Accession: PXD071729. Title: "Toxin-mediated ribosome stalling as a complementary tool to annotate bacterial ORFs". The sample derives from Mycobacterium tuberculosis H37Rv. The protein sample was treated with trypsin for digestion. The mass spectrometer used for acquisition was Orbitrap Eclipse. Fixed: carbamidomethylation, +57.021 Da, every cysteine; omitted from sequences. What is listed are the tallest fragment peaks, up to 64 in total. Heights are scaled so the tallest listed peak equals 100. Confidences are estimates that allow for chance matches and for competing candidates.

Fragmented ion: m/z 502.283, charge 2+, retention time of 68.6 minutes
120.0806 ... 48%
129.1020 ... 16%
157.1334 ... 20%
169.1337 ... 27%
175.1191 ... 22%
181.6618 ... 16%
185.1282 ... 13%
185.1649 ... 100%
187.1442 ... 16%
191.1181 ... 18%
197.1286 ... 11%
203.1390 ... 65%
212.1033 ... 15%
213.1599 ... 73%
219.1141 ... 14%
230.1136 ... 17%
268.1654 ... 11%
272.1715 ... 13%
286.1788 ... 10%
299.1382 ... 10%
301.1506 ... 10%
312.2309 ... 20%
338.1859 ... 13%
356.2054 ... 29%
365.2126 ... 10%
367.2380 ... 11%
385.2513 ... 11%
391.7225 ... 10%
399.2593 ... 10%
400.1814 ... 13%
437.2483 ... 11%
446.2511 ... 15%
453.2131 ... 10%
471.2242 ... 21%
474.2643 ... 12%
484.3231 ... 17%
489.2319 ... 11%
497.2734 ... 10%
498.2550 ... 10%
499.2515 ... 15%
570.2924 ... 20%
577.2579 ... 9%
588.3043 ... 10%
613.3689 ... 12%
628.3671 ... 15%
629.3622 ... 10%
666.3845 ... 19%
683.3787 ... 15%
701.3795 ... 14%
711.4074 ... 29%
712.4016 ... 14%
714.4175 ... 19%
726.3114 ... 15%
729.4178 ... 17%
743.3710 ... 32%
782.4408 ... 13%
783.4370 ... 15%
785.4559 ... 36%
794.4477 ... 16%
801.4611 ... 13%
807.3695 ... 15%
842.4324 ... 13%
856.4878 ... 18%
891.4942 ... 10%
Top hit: FAATEVIPR
Chance of being right: 99%
Modified residues: none
Formula: C46H74N12O13
Matched peaks:
y1: 175.1191
y2: 272.1715
y3: 385.2513
y4: 484.3231
y5: 613.3689
y6: 714.4175
y7: 785.4559
y8: 856.4878
b2: 219.1141
a2: 191.1181
imm F: 120.0806